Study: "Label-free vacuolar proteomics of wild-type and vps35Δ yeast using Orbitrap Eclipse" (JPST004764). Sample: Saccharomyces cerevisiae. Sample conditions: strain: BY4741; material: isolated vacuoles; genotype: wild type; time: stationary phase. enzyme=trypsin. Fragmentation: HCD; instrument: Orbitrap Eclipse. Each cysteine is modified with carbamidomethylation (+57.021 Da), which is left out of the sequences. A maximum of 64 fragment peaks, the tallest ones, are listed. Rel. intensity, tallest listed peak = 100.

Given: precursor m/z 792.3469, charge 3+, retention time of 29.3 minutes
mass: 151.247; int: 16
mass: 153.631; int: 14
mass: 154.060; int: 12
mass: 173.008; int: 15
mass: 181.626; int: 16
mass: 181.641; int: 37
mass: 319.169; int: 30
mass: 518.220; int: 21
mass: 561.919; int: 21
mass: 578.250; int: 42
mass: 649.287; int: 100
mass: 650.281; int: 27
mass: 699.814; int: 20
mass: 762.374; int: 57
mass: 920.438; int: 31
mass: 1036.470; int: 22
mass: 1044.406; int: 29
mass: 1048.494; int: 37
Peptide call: TNM(+15.99)DEVHGGSPWGAGTIAGSDGSR, 90%
PTMs: oxidation on M3 | Molecular formula: C96H147N31O38S | Calculated monoisotopic mass: 2374.0244 Da | Matched intensity: 60% | Cleavages seen: 7 of 23 | Protein match: Protoplast secreted protein 2 (PST2, Q12335) | Position in protein: 151-174 | Taxon: Saccharomyces cerevisiae | Measured neutral mass: 2374.019 Da | Order not fixed by the main ion series: T1-S10, P11-W12, G13-A14, G15-T16, G19-D21, G22-R24
Labelled peaks: y7 (649.29), y8 (762.37), y6 (578.25), y12 (1048.49), y10 (920.44), y3 (319.17), b10 (1044.41)